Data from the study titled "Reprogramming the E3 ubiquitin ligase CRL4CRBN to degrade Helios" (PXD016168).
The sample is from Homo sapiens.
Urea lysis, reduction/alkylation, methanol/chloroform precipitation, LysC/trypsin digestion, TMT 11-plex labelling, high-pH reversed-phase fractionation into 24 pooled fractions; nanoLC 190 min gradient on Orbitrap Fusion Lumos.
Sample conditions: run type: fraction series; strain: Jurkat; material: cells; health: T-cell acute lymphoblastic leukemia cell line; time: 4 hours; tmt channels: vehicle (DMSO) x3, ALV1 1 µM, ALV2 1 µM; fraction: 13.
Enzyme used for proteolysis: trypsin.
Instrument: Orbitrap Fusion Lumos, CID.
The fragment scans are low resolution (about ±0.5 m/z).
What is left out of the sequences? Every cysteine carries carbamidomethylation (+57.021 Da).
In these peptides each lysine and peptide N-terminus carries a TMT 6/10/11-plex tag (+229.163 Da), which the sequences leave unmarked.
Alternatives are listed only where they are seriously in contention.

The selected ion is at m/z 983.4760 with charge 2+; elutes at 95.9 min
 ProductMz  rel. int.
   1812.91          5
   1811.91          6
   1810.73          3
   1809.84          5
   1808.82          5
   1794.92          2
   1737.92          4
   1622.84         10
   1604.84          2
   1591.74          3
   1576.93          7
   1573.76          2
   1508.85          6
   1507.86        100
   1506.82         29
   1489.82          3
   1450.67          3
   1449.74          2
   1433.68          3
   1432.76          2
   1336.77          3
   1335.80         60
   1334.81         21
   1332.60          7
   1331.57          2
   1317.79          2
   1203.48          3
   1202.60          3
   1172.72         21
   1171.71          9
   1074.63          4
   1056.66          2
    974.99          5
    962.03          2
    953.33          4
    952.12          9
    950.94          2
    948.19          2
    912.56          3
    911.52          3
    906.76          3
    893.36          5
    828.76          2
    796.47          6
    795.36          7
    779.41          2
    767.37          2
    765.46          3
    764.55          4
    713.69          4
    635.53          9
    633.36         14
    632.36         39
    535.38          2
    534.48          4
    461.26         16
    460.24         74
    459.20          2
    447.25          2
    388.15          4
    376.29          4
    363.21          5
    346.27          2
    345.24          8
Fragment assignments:
y1 +K	376.29
y3 +SA	534.48
y4 +T	635.53
y5 +E	764.55
y6 +F	911.52
y7 +Y	1074.63
y8 +P	1171.71
y9 +Y	1334.81
y10 +D	1449.74
y11 +G	1506.82
b1 +D	345.24
b2 +N[+0.9840]	460.24
b4 +GD	632.36
b5 +Y	795.36
b8 +PYF	1202.60
b9 +E	1331.57
y7-H2O	1056.66
y11-NH3	1489.82
y12-NH3	1604.84
b12-NH3	1573.76
a5	767.37
b2 13C	461.26
y3 13C	535.38
b4 13C	633.36
b8 13C	1203.48
Suggested sequence: DN[+0.9840]GDYPYFETSAK - almost certain, 98%
Modifications: deamidation on N2
Mass error: -1.8 ppm
Share of listed intensity explained: 45%
Protein match: Ras-related protein Rab-9A (RAB9A, P51151)
Position in protein: 144-156
Protein's organism: Homo sapiens
Precursor neutral mass: 1964.937 Da
Order not shown by the fragments: S11-A12